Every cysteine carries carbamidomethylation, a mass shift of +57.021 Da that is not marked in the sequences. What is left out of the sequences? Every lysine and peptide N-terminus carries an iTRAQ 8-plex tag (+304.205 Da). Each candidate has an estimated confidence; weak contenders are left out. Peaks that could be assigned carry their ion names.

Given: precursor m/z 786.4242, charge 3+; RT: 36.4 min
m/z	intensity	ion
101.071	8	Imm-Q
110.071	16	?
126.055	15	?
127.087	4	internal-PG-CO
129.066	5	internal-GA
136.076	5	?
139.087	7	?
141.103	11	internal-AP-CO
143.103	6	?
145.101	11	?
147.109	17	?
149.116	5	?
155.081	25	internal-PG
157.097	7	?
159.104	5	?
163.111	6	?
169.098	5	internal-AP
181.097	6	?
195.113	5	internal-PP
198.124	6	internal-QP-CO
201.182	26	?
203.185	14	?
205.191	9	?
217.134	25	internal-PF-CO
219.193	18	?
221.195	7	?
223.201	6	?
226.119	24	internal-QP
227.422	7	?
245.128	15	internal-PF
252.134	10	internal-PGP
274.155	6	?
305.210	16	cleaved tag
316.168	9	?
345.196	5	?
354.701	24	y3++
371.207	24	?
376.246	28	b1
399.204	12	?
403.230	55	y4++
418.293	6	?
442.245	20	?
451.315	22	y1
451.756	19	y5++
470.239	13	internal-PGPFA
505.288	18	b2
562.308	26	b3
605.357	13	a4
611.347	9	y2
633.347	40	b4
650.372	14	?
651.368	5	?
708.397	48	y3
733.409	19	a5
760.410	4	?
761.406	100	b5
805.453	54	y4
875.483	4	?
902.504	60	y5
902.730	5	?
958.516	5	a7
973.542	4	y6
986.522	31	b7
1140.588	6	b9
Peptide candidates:
  AEGAQPQPGPFAPPPCK - near certain
Chemical formula: C92[13C]14H165N27[15N]2O29S
Precursor mass error: +2.1 ppm
Intensity explained: 71%
Cleavages seen: 13 of 16
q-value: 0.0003
Protein: Progesterone receptor (PGR, A0A452FK58)
Position in protein: 445-461
Measured neutral mass: 2356.251 Da

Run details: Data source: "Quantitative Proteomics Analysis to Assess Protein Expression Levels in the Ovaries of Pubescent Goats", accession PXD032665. Species of origin: Capra hircus. Sample details: strain: Anhui white goat; material: ovary; itraq mix: prepubertal and pubertal ovaries. Protein cleavage by trypsin. What were the spectra measured on? Q Exactive HF.